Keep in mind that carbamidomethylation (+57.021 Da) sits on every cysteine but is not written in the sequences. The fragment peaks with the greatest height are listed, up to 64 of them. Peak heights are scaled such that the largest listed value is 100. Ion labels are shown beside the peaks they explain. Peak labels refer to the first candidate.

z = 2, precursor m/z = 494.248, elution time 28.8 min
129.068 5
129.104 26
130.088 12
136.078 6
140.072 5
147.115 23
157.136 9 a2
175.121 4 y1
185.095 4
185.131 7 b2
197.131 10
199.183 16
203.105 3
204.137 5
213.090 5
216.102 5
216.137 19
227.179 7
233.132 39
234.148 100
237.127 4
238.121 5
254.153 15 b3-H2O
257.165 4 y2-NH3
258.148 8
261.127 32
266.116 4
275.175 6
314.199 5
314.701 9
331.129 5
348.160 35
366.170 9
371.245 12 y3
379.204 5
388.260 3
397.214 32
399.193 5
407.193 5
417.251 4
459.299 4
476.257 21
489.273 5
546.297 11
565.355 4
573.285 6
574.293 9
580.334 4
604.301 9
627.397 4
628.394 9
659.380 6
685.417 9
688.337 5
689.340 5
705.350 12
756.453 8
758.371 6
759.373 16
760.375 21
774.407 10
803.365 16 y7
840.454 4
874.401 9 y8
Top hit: IASDDDPVR [0.90]
Explained intensity: 10%
Bond coverage: 4 of 8
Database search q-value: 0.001
Order not fixed by the main ion series: S3-D6, P7-V8

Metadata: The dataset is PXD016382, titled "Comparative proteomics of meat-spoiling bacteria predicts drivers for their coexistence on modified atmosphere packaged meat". The sample: material: bacterial cells; medium: meat simulation medium; time: exponential growth phase. Cleaved with trypsin. Instrument: Q Exactive HF-X; fragmentation: HCD.